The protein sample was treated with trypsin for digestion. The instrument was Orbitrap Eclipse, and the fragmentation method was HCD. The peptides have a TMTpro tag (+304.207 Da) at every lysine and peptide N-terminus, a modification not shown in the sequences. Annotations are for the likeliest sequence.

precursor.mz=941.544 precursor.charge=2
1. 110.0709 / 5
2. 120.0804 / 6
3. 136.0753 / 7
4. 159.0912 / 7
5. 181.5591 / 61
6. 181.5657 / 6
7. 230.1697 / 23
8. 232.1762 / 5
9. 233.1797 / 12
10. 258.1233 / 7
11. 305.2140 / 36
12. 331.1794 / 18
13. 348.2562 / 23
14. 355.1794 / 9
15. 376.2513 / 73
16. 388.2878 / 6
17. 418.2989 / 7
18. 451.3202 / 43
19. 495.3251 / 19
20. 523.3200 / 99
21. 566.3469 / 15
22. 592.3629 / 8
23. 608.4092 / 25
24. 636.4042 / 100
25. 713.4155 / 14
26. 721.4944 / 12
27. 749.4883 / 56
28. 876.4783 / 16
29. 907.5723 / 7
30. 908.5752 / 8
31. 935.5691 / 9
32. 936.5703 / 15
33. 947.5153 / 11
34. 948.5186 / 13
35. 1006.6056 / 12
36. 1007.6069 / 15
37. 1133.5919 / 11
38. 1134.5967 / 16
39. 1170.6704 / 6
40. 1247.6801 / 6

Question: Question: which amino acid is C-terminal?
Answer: K, lysine.

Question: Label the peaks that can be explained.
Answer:
451.32 → y(1) +K
566.35 → y(2) +D
713.42 → y(3) +F
876.48 → y(4) +Y
947.52 → y(5) +A
1133.59 → y(6) +W
376.25 → b(1) +A
523.32 → b(2) +F
636.40 → b(3) +L
749.49 → b(4) +I
935.57 → b(5) +W
1006.61 → b(6) +A
348.26 → a(1)
495.33 → a(2)
608.41 → a(3)
721.49 → a(4)
907.57 → a(5)
258.12 → int. WA
120.08 → F immonium
136.08 → Y immonium
159.09 → W immonium
305.21 → tag ion
908.58 → a(5) M+1
948.52 → y(5) M+1

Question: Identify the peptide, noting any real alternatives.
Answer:
- AFLIWAYFDK: 99%

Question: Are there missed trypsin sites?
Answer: Missed sites: 0.